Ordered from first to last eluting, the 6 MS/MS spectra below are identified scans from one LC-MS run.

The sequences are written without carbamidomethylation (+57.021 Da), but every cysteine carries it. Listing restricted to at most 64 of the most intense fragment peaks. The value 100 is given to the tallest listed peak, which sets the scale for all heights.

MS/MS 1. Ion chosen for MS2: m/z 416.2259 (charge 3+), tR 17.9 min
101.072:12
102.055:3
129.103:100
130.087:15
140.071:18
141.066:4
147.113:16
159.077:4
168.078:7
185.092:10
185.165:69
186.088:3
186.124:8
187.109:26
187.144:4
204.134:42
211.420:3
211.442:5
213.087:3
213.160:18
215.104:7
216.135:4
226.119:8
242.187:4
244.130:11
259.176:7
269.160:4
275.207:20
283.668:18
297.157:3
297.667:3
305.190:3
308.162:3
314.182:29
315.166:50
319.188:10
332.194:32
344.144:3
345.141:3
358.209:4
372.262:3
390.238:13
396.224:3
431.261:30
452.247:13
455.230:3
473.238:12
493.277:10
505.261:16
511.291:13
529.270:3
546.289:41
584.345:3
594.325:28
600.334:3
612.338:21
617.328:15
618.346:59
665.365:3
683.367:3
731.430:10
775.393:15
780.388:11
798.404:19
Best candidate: ETIKGTADVQGK (prob. 99%)
Assignments:
  147.11 y1 +K
  204.13 y2 +G
  332.19 y3 +Q
  431.26 y4 +V
  216.14 y4++
  546.29 y5 +D
  617.33 y6 +A
  775.39 y8 +GT
  452.25 y9++ +K
  129.10 y1-H2O
  130.09 y1-NH3
  186.12 y2-H2O
  187.11 y2-NH3
  314.18 y3-H2O
  315.17 y3-NH3
  529.27 y5-NH3
  213.09 b2-H2O
  511.29 b5-H2O
  612.34 b6-H2O
  683.37 b7-H2O
  798.40 b8-H2O
  102.06 a1
  345.14 internal-GTAD
  358.21 internal-KGTA
  101.07 imm(Q)

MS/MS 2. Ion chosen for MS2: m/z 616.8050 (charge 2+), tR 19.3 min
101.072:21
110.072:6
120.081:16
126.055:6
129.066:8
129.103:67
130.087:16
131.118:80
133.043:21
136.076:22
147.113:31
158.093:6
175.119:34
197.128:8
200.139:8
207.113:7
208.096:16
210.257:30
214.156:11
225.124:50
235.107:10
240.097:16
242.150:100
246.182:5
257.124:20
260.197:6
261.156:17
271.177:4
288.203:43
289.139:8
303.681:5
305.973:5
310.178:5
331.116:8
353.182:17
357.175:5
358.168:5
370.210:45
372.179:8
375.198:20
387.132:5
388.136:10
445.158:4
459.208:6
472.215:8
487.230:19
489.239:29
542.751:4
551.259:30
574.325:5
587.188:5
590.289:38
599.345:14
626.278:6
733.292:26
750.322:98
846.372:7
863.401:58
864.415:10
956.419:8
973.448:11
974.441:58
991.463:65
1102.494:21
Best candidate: IQQICTNNNK (prob. 99%)
Assignments:
  147.11 y1 +K
  261.16 y2 +N
  375.20 y3 +N
  489.24 y4 +N
  590.29 y5 +T
  750.32 y6 +C
  863.40 y7 +I
  991.46 y8 +Q
  242.15 b2 +IQ
  370.21 b3 +Q
  129.10 y1-H2O
  130.09 y1-NH3
  358.17 y3-NH3
  472.22 y4-NH3
  733.29 y6-NH3
  846.37 y7-NH3
  973.45 y8-H2O
  974.44 y8-NH3
  487.23 y8-H2O++
  1102.49 y9-NH3
  551.26 y9-H2O++
  225.12 b2-NH3
  353.18 b3-NH3
  214.16 a2
  257.12 internal-QQ
  101.07 imm(Q)
  133.04 imm(C(cam))

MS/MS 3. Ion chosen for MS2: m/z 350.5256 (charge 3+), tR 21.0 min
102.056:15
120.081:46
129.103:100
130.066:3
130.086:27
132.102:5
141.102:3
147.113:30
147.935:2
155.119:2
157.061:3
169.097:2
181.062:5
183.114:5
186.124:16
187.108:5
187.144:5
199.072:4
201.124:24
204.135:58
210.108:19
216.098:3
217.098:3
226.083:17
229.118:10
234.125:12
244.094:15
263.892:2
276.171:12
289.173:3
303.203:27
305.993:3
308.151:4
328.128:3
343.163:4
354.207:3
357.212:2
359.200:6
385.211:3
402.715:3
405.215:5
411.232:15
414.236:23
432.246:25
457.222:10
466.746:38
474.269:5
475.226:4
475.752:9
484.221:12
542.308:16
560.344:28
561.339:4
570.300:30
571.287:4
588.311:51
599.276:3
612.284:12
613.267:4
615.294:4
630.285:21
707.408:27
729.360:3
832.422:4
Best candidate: VENFKEVGK (prob. 99%)
Assignments:
  147.11 y1 +K
  204.14 y2 +G
  303.20 y3 +V
  432.25 y4 +E
  560.34 y5 +K
  707.41 y6 +F
  354.21 y6++
  411.23 y7++ +N
  475.75 y8++ +E
  229.12 b2 +VE
  343.16 b3 +N
  129.10 y1-H2O
  130.09 y1-NH3
  186.12 y2-H2O
  187.11 y2-NH3
  414.24 y4-H2O
  402.72 y7-NH3++
  466.75 y8-H2O++
  729.36 b6-H2O
  201.12 a2
  216.10 internal-EN-CO
  226.08 internal-EN-H2O
  244.09 internal-EN
  276.17 internal-FK
  357.21 internal-KEV
  405.22 internal-FKE
  102.06 imm(E)
  120.08 imm(F)

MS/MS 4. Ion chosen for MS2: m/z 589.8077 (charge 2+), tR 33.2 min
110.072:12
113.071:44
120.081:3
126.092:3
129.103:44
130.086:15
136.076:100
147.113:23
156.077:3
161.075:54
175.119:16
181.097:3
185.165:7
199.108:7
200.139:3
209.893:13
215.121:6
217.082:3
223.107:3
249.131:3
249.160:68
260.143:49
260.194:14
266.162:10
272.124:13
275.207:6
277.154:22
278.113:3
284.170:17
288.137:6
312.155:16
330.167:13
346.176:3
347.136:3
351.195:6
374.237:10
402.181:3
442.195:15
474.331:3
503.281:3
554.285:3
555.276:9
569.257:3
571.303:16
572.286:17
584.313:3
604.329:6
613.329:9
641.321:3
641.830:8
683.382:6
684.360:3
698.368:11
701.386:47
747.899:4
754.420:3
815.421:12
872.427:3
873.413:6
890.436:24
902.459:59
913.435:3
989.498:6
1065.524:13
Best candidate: IYSNPTENIK (prob. 99%)
Assignments:
  147.11 y1 +K
  260.19 y2 +I
  374.24 y3 +N
  503.28 y4 +E
  604.33 y5 +T
  701.39 y6 +P
  351.20 y6++
  815.42 y7 +N
  902.46 y8 +S
  1065.52 y9 +Y
  277.15 b2 +IY
  129.10 y1-H2O
  130.09 y1-NH3
  683.38 y6-H2O
  684.36 y6-NH3
  346.18 b3-H2O
  249.16 a2
  181.10 internal-PT-H2O
  199.11 internal-PT
  442.20 internal-NPTE
  555.28 internal-PTENI
  136.08 imm(Y)

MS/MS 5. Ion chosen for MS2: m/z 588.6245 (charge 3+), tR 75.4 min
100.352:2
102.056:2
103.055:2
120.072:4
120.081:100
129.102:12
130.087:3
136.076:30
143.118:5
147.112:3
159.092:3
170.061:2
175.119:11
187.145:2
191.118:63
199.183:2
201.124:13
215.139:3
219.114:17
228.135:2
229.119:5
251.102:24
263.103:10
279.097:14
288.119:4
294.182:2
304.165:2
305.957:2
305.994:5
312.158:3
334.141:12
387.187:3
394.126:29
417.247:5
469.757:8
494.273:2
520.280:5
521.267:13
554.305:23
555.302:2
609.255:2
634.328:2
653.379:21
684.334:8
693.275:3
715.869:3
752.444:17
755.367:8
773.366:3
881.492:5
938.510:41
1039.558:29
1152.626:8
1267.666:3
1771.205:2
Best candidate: AFDYDLTGEVVHLER (prob. 99%)
Assignments:
  175.12 y1 +R
  304.17 y2 +E
  417.25 y3 +L
  554.31 y4 +H
  653.38 y5 +V
  752.44 y6 +V
  881.49 y7 +E
  938.51 y8 +G
  469.76 y8++
  1039.56 y9 +T
  520.28 y9++
  1152.63 y10 +L
  1267.67 y11 +D
  634.33 y11++
  715.87 y12++ +Y
  219.11 b2 +AF
  334.14 b3 +D
  191.12 a2
  187.15 internal-LT-CO
  201.12 internal-DL-CO
  215.14 internal-LT
  229.12 internal-DL
  251.10 internal-DY-CO
  263.10 internal-FD
  279.10 internal-DY
  288.12 internal-TGE
  387.19 internal-DLTG
  394.13 internal-DYD
  102.06 imm(E)
  120.08 imm(F)
  136.08 imm(Y)

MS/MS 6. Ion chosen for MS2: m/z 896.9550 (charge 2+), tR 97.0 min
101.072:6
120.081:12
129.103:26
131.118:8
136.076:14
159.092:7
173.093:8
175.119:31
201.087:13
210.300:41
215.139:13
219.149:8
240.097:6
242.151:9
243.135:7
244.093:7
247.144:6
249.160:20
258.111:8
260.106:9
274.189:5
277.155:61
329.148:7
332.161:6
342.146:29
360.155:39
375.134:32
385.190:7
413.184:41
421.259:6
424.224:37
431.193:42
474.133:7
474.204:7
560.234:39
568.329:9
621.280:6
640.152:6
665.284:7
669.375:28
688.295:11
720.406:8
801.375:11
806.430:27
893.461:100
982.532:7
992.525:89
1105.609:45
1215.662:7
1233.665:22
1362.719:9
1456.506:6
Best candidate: (pyro)-QFTAEQLVSHTFFVR (prob. 99%)
Assignments:
  175.12 y1 +R
  274.19 y2 +V
  421.26 y3 +F
  568.33 y4 +F
  669.38 y5 +T
  806.43 y6 +H
  893.46 y7 +S
  992.53 y8 +V
  1105.61 y9 +L
  1233.67 y10 +Q
  1362.72 y11 +E
  360.16 b3 +(pyro)-QFT
  431.19 b4 +A
  560.23 b5 +E
  688.30 b6 +Q
  801.38 b7 +L
  1215.66 y10-H2O
  342.15 b3-H2O
  413.18 b4-H2O
  332.16 a3
  173.09 internal-TA
  201.09 internal-AE
  219.15 internal-FV-CO
  242.15 internal-QL
  247.14 internal-FV
  101.07 imm(Q)
  120.08 imm(F)

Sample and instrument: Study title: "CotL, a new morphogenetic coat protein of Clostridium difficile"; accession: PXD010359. Source organism: Clostridioides difficile 630. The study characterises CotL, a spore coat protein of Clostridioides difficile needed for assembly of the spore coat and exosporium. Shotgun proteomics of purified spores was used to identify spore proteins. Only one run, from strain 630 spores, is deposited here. Spore protein pellets in 8 M urea/100 mM NH4HCO3, sonicated, reduced (TCEP), alkylated (iodoacetamide), digested with Lys-C then trypsin, C18 desalted; nLC-1000 coupled to Q Exactive HF, DDA. The sample: strain: 630; material: spores; extract: total spore proteins, urea 8 M. Proteins were subjected to digestion with trypsin. Instrument used: Q Exactive HF. Fragmentation used: HCD.